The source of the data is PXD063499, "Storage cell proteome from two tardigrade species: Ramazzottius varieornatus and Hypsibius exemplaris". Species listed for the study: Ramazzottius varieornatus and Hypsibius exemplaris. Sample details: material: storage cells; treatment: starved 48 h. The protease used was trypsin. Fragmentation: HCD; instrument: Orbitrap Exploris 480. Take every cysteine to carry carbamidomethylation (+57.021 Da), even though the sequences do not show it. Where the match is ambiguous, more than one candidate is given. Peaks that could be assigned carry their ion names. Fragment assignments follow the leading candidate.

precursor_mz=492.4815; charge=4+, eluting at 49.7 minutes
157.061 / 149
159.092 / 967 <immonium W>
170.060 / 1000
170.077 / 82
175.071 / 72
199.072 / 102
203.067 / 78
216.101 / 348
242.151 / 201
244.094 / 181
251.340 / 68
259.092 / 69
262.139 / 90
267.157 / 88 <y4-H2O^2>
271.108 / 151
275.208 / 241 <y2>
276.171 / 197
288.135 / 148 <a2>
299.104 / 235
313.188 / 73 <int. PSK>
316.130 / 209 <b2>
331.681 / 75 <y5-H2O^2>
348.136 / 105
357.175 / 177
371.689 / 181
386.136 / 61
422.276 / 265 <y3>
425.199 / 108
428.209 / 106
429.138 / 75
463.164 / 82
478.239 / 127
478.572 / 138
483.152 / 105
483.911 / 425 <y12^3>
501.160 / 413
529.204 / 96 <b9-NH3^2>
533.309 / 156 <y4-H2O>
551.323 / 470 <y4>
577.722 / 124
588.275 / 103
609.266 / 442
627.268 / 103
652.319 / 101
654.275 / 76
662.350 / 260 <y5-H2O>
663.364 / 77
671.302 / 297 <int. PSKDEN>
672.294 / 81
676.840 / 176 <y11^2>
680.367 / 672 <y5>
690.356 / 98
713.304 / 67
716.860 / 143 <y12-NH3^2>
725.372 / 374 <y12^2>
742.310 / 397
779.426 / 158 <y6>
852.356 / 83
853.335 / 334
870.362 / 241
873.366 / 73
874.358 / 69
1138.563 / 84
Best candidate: WESDPSKDENVEEFKK, 0.99
Molecular formula: C86H127N21O32 | Theoretical neutral mass: 1965.8956 Da | Precursor mass error: +0.7 ppm | Bonds covered: 8 of 15 | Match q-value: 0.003 | Protein match: Secretory-abundant heat soluble protein 2 (SAHS2, J7MAN2) | Location: 40-55 | Species: Ramazzottius varieornatus